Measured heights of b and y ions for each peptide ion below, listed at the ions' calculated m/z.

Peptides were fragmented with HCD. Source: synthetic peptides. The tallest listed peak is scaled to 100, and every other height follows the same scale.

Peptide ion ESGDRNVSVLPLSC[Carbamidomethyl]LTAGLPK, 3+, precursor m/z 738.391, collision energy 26
<peaks>
147.113 | 5 <y1>
217.082 | 1 <b2>
244.166 | 34 <y2>
357.250 | 6 <y3>
379.675 | 3 <b7++>
414.271 | 6 <y4>
423.191 | 5 <b8++>
430.239 | 2 <y8++>
472.725 | 11 <b9++>
473.755 | 3 <y9++>
485.308 | 7 <y5>
529.267 | 10 <b10++>
545.231 | 1 <b5>
577.794 | 12 <b11++>
578.823 | 100 <y11++>
586.356 | 13 <y6>
634.336 | 3 <b12++>
635.365 | 16 <y12++>
659.274 | 1 <b6>
677.852 | 2 <b13++>
699.440 | 11 <y7>
758.343 | 4 <b7>
845.375 | 13 <b8>
859.471 | 17 <y8>
928.962 | 4 <b18++>
944.443 | 67 <b9>
946.503 | 41 <y9>
985.504 | 3 <b19++>
1057.527 | 85 <b10>
1059.587 | 12 <y10>
1156.639 | 93 <y11>
1267.664 | 4 <b12>
1269.724 | 5 <y12>
1354.696 | 1 <b13>
</peaks>

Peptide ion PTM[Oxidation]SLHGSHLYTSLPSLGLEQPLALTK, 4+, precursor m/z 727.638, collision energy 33
<peaks>
147.113 | 24 <y1>
199.108 | 10 <b2>
248.160 | 25 <y2>
321.713 | 13 <y6++>
361.245 | 18 <y3>
432.282 | 21 <y4>
476.891 | 7 <b13+++>
482.719 | 11 <b9++>
539.261 | 23 <b10++>
545.366 | 6 <y5>
620.793 | 12 <b11++>
632.649 | 9 <b18+++>
642.419 | 100 <y6>
670.344 | 6 <b19+++>
671.316 | 22 <b12++>
714.832 | 31 <b13++>
770.477 | 24 <y7>
771.375 | 46 <b14++>
863.417 | 26 <b16++>
899.520 | 45 <y8>
948.470 | 29 <b18++>
1012.604 | 11 <y9>
1069.625 | 29 <y10>
1541.742 | 8 <b14>
</peaks>

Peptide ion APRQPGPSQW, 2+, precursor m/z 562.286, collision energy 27
<peaks>
169.097 | 5 <b2>
205.097 | 40 <y1>
304.169 | 10 <b6++>
325.198 | 14 <b3>
333.156 | 18 <y2>
352.696 | 14 <b7++>
396.212 | 20 <b8++>
420.188 | 2 <y3>
453.257 | 70 <b4>
460.241 | 100 <b9++>
517.241 | 22 <y4>
526.767 | 43 <y9++>
550.310 | 6 <b5>
574.262 | 6 <y5>
607.331 | 62 <b6>
671.315 | 60 <y6>
704.384 | 6 <b7>
791.416 | 50 <b8>
799.373 | 3 <y7>
919.474 | 83 <b9>
955.474 | 15 <y8>
1052.527 | 3 <y9>
</peaks>

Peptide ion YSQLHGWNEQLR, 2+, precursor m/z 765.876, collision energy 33
<peaks>
175.119 | 12 <y1>
251.103 | 3 <b2>
288.203 | 3 <y2>
379.161 | 16 <b3>
416.262 | 7 <y3>
492.245 | 5 <b4>
520.257 | 38 <y8++>
545.304 | 5 <y4>
576.799 | 5 <y9++>
629.304 | 9 <b5>
640.828 | 3 <y10++>
659.347 | 14 <y5>
684.344 | 12 <y11++>
686.326 | 5 <b6>
845.426 | 19 <y6>
872.405 | 2 <b7>
902.448 | 100 <y7>
986.448 | 1 <b8>
1039.507 | 65 <y8>
1115.490 | 2 <b9>
1152.591 | 16 <y9>
1243.549 | 1 <b10>
1280.649 | 3 <y10>
1356.633 | 1 <b11>
</peaks>

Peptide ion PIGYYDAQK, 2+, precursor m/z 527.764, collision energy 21
<peaks>
147.113 | 5 <y1>
211.144 | 52 <b2>
268.166 | 6 <b3>
275.171 | 2 <y2>
346.208 | 9 <y3>
431.229 | 6 <b4>
461.235 | 3 <y4>
479.237 | 3 <y8++>
594.292 | 2 <b5>
624.299 | 14 <y5>
709.319 | 7 <b6>
780.356 | 1 <b7>
787.362 | 5 <y6>
844.384 | 100 <y7>
908.415 | 3 <b8>
957.468 | 14 <y8>
</peaks>

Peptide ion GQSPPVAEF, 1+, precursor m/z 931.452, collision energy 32
<peaks>
186.087 | 3 <b2>
273.119 | 3 <b3>
295.129 | 1 <y2>
366.166 | 2 <y3>
370.172 | 2 <b4>
467.225 | 1 <b5>
562.287 | 13 <y5>
566.293 | 7 <b6>
637.330 | 9 <b7>
659.340 | 100 <y6>
746.372 | 4 <y7>
766.373 | 3 <b8>
</peaks>

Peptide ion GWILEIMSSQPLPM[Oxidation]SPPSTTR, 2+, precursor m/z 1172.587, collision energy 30
<peaks>
175.119 | 9 <y1>
244.108 | 33 <b2>
276.167 | 3 <y2>
357.192 | 35 <b3>
377.214 | 3 <y3>
470.276 | 12 <b4>
561.299 | 5 <y5>
599.319 | 33 <b5>
658.352 | 50 <y6>
712.403 | 24 <b6>
745.384 | 15 <y7>
843.443 | 11 <b7>
930.475 | 3 <b8>
989.472 | 78 <y9>
1199.609 | 100 <y11>
1327.667 | 11 <y12>
1414.699 | 10 <y13>
1501.732 | 14 <y14>
1632.772 | 12 <y15>
</peaks>

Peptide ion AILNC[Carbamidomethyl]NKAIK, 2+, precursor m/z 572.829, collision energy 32
<peaks>
147.113 | 58 <y1>
185.128 | 79 <b2>
260.197 | 14 <y2>
298.213 | 10 <b3>
331.234 | 12 <y3>
367.205 | 4 <y6++>
407.716 | 3 <b7++>
412.255 | 3 <b4>
424.226 | 34 <y7++>
443.234 | 2 <b8++>
459.329 | 6 <y4>
480.768 | 94 <y8++>
537.310 | 16 <y9++>
572.286 | 100 <b5>
686.329 | 1 <b6>
733.403 | 38 <y6>
814.424 | 26 <b7>
847.445 | 87 <y7>
885.461 | 20 <b8>
960.530 | 97 <y8>
998.545 | 12 <b9>
1073.614 | 2 <y9>
</peaks>

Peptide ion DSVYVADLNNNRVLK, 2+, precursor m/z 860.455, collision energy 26
<peaks>
147.113 | 17 <y1>
203.066 | 9 <b2>
260.197 | 16 <y2>
302.135 | 63 <b3>
359.265 | 5 <y3>
465.198 | 68 <b4>
485.793 | 5 <y8++>
515.366 | 4 <y4>
543.307 | 4 <y9++>
564.266 | 28 <b5>
578.825 | 18 <y10++>
628.359 | 27 <y11++>
629.409 | 8 <y5>
635.304 | 9 <b6>
681.326 | 10 <b12++>
709.891 | 67 <y12++>
730.860 | 6 <b13++>
743.452 | 11 <y6>
750.330 | 12 <b7>
759.425 | 19 <y13++>
787.402 | 3 <b14++>
802.941 | 43 <y14++>
857.495 | 31 <y7>
863.415 | 6 <b8>
970.579 | 50 <y8>
1085.606 | 49 <y9>
1091.500 | 1 <b10>
1156.643 | 100 <y10>
1255.712 | 42 <y11>
1361.644 | 5 <b12>
1418.775 | 20 <y12>
1460.713 | 8 <b13>
1573.797 | 11 <b14>
</peaks>

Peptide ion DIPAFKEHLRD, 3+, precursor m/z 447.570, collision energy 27
<peaks>
134.045 | 5 <y1>
229.118 | 17 <b2>
290.146 | 1 <y2>
335.169 | 1 <y5++>
399.217 | 2 <y6++>
403.230 | 3 <y3>
472.751 | 12 <y7++>
508.270 | 19 <y8++>
540.289 | 5 <y4>
556.796 | 100 <y9++>
669.331 | 6 <y5>
797.426 | 3 <y6>
944.495 | 4 <y7>
1015.532 | 1 <y8>
</peaks>

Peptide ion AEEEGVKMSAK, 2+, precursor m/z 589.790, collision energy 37
<peaks>
147.113 | 29 <y1>
201.087 | 100 <b2>
218.150 | 12 <y2>
305.182 | 25 <y3>
330.130 | 19 <b3>
360.707 | 6 <y7++>
425.229 | 9 <y8++>
436.222 | 41 <y4>
459.172 | 3 <b4>
489.750 | 15 <y9++>
516.194 | 4 <b5>
554.271 | 9 <y10++>
564.317 | 46 <y5>
615.262 | 4 <b6>
663.386 | 10 <y6>
720.407 | 61 <y7>
849.450 | 40 <y8>
874.398 | 4 <b8>
978.492 | 44 <y9>
1032.467 | 1 <b10>
1107.535 | 3 <y10>
</peaks>

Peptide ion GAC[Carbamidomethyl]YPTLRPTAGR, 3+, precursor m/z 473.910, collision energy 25
<peaks>
129.066 | 5 <b2>
175.119 | 1 <y1>
232.140 | 1 <y2>
289.096 | 14 <b3>
303.178 | 1 <y3>
329.193 | 1 <y6++>
385.735 | 1 <y7++>
404.225 | 1 <y4>
436.259 | 3 <y8++>
452.160 | 1 <b4>
460.226 | 1 <b8++>
484.785 | 100 <y9++>
501.278 | 2 <y5>
549.213 | 1 <b5>
566.317 | 55 <y10++>
646.332 | 49 <y11++>
</peaks>

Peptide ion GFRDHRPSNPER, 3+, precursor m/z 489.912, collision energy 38
<peaks>
175.119 | 40 <y1>
205.097 | 5 <b2>
307.146 | 4 <b5++>
350.175 | 4 <y6++>
361.198 | 10 <b3>
385.196 | 5 <b6++>
401.214 | 12 <y3>
428.225 | 6 <y7++>
476.225 | 80 <b4>
496.755 | 100 <y8++>
515.257 | 4 <y4>
534.260 | 15 <b9++>
554.268 | 5 <y9++>
602.289 | 8 <y5>
613.284 | 6 <b5>
647.308 | 6 <b11++>
699.342 | 65 <y6>
</peaks>